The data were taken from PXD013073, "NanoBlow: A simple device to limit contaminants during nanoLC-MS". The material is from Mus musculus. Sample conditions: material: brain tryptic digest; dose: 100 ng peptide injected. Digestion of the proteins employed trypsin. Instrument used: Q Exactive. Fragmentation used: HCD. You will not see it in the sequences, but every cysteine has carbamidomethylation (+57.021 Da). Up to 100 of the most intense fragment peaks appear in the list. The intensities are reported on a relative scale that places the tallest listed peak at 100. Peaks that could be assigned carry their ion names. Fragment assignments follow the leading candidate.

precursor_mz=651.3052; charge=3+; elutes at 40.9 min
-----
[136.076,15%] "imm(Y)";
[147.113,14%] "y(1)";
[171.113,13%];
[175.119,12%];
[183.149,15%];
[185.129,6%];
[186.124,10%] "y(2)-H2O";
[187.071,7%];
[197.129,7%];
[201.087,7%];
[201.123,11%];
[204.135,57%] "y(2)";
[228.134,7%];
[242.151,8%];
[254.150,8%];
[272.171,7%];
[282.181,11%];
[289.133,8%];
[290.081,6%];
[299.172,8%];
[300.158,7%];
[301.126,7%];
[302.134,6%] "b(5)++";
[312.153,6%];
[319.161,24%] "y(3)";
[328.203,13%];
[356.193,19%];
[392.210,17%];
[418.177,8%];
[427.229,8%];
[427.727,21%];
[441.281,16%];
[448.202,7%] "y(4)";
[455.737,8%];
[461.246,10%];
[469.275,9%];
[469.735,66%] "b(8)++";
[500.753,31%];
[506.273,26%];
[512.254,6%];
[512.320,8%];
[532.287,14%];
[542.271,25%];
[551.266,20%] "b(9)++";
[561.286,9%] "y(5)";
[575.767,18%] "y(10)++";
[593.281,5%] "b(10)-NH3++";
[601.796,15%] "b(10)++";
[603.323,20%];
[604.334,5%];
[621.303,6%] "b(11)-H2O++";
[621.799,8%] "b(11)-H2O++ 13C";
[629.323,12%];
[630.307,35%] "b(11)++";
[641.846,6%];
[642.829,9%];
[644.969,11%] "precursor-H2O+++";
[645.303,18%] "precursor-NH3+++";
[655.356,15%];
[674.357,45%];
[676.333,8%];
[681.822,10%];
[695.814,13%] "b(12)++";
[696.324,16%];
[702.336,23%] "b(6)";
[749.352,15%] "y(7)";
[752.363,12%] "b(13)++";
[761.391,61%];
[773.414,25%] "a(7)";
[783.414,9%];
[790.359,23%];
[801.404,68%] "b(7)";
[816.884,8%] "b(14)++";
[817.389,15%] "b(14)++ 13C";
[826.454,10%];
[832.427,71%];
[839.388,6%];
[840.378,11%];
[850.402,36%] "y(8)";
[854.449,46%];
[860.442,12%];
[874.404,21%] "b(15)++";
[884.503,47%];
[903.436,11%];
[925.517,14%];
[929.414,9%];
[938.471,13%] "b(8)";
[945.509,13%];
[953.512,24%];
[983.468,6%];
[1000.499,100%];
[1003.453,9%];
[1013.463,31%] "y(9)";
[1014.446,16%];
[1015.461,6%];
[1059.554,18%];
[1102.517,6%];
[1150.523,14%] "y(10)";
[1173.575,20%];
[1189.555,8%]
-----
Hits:
#1 RGQTCVVHYTGMLEDGK with an M+1 precursor (confidence 90%)
PTMs: only the fixed ones
Backbone bonds with an ion: 12 of 16
Protein: Peptidyl-prolyl cis-trans isomerase FKBP1A (Fkbp1a, P26883)
Organism: Mus musculus
Neutral mass: 1950.894 Da (M+1 peak)